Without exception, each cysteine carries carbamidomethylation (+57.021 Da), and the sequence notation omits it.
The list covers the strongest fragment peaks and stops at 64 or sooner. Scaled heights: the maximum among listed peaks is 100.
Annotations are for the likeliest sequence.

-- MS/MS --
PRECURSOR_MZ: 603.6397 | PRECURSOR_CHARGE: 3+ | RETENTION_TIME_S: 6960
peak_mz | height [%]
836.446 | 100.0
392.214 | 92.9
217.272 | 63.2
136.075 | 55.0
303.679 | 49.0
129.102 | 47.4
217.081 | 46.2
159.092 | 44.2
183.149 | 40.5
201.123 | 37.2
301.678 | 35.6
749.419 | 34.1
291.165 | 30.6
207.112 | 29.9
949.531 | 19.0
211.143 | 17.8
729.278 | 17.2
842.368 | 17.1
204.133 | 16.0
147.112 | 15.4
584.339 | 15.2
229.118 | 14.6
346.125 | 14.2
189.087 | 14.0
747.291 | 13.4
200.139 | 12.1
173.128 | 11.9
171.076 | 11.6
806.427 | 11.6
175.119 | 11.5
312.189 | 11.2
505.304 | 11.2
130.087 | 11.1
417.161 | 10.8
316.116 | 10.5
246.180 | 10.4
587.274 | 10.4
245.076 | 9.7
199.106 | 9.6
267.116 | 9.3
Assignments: 147.112 y1, 204.133 y2, 291.165 y3, 392.214 y4, 505.304 y5, 301.678 y6++, 749.419 y7, 836.446 y8, 949.531 y9, 217.081 b2, 346.125 b3, 417.161 b4, 747.291 b7, 129.102 y1-H2O, 130.087 y1-NH3, 584.339 y6-H2O, 729.278 b7-H2O, 842.368 b8-H2O, 189.087 a2, 173.128 internal-SL-CO, 183.149 internal-PI-CO, 201.123 internal-SL, 211.143 internal-PI, 245.076 internal-DE, 312.189 internal-PIT, 316.116 internal-DEA, 159.092 imm W
First choice: TDEAWGSLLSFPITSGK
Assignment confidence: 99%
Alternatives: nothing close
Theoretical neutral mass: 1807.8992 Da
Precursor error: -1.1 ppm
Share of listed intensity explained: 71%
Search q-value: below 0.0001
Neutral mass: 1807.897 Da
Order not fixed by the main ion series: T1-D2, W5-S7

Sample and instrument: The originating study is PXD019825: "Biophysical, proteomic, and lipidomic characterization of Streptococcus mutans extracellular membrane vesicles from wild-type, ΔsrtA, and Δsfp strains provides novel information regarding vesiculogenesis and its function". Species sampled: Streptococcus mutans serotype C. Enzymatic digestion was performed using trypsin. Mass spectrometer used: Q Exactive HF.